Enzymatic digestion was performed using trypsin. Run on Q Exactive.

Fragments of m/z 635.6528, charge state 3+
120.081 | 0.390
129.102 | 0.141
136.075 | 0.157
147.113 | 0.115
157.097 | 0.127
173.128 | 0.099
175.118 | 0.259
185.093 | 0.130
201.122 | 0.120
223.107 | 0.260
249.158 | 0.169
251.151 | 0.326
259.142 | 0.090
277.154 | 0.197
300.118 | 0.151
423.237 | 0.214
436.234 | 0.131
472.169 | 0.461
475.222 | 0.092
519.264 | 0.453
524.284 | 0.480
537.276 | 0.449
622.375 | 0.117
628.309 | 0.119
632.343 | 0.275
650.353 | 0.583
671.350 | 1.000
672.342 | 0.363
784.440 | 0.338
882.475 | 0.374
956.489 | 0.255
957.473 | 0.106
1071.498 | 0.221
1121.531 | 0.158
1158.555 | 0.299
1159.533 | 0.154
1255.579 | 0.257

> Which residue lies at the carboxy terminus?
Arginine, R.

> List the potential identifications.
IHGQTIPSDGDIFTFTR, 0.99

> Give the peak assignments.
120.08,imm F
157.10,int(PS-CO)
175.12,y1
185.09,int(PS)
251.15,b2
259.14,y2-NH3
300.12,int(PSD)
423.24,y3
436.23,b4
472.17,int(PSDGD)
519.26,b5-H2O
524.28,y4
537.28,b5
628.31,y11^2
632.34,b6-H2O
650.35,b6
671.35,y5
784.44,y6
956.49,y8
1071.50,y9
1121.53,b11
1158.56,y10
1255.58,y11

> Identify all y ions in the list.
y1, y3, y4, y5, y6, y8, y9, y10 and y11.

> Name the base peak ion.
The signal at m/z 671.350 is annotated y5: the last 5 residues (FTFTR), charge 1+.

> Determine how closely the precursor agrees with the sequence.
The m/z should be 635.6549 in theory, so the error is -3.3 ppm.